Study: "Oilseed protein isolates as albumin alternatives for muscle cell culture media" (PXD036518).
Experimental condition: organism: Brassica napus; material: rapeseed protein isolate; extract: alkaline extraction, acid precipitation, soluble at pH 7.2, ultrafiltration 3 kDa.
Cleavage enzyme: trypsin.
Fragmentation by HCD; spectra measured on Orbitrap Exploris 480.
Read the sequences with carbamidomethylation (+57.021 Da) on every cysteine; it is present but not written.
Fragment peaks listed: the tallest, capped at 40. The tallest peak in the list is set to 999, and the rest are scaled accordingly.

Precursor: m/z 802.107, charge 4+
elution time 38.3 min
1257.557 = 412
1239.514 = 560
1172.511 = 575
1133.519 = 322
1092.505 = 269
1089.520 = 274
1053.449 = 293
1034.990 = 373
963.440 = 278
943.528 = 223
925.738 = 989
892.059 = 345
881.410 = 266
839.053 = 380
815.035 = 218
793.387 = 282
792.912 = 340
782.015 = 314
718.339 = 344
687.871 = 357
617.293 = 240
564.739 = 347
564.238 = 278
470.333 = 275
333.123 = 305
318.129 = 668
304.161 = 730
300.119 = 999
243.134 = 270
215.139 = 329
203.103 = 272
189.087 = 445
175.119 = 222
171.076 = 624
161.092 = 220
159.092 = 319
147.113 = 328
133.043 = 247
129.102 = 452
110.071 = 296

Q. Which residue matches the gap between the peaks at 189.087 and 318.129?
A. Delta = 129.042; match: glutamate (E) (residue mass 129.043).

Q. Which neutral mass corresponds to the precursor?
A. The value is 3204.399 Da, the product of (m/z − 1.00728) and 4.

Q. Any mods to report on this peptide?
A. Modifications to report: none.

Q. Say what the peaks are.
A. 110.071 [imm. H] | 133.043 [imm. C(cam)] | 161.092 [a2] | 171.076 [b2-H2O] | 175.119 [y1] | 189.087 [b2] | 215.139 [IT internal] | 243.134 [EI internal] | 300.119 [b3-H2O] | 304.161 [y2] | 318.129 [b3] | 333.123 [TCA internal] | 617.293 [y5] | 718.339 [y6] | 782.015 [y21^3] | 815.035 [y22^3] | 881.410 [y16^2] | 892.059 [y24^3] | 925.738 [y25^3] | 963.440 [y26^3] | 1034.990 [y19^2] | 1053.449 [y9] | 1092.505 [y20^2] | 1172.511 [y21^2] | 1239.514 [y11] | 1257.557 [y23^2]

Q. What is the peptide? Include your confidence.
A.
1) STEITCAVCDGHLGHVTKGEGYDTPTDER, almost certain

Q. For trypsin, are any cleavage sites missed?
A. 1, on the C-terminal side of K18.

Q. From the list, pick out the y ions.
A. y1, y2, y5, y6, y9, y11, y16, y19, y20, y21, y22, y23, y24, y25 and y26.

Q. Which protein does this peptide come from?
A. Peptide-methionine (R)-S-oxide reductase (BnaC03g30020D, A0A078G998, Brassica napus), residues 93 to 121 (not unique: other genes encoding it, 1).